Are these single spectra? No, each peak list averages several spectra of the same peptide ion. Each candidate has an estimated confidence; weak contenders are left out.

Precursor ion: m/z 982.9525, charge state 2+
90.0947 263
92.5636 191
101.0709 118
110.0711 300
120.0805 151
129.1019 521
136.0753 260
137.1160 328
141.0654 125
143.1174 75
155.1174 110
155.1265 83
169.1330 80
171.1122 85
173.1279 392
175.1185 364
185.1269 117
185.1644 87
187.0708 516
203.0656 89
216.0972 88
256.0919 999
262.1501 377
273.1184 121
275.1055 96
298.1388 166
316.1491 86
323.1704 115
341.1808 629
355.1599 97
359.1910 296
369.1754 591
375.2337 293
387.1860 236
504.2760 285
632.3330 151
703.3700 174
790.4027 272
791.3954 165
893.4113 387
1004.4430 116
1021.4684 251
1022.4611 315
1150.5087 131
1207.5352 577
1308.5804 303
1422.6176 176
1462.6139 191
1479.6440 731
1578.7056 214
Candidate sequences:
* ADSIVGNTGQ(+0.98)QCSAQEISR (0.65)
* ADSIVGNTGQQ(+0.98)CSAQEISR (0.30)
The peaks do not settle the modification site.
Protein match: Mating pair stabilization protein TraN (traN, P24082)
Location: 121-139
Organism: Escherichia coli
Peaks accounted for (first sequence): 101.07 (Q immonium), 175.12 (y1), 187.07 (b2), 203.07 (int. DS), 216.10 (int. NT), 256.09 (b3-H2O), 262.15 (y2), 273.12 (int. GNT), 298.14 (int. DSI-H2O), 316.15 (int. DSI), 359.19 (a4), 369.18 (b4-H2O), 375.23 (y3), 387.19 (b4), 504.28 (y4), 632.33 (y5), 703.37 (y6), 790.40 (y7), 791.40 (y7 13C), 893.41 (y8), 1004.44 (y9-NH3), 1021.47 (y9), 1022.46 (y9 13C), 1150.51 (y10), 1207.54 (y11), 1308.58 (y12), 1422.62 (y13), 1462.61 (y14-NH3), 1479.64 (y14), 1578.71 (y15)

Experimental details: The sample is from Escherichia coli. Ion dissociation was performed by HCD.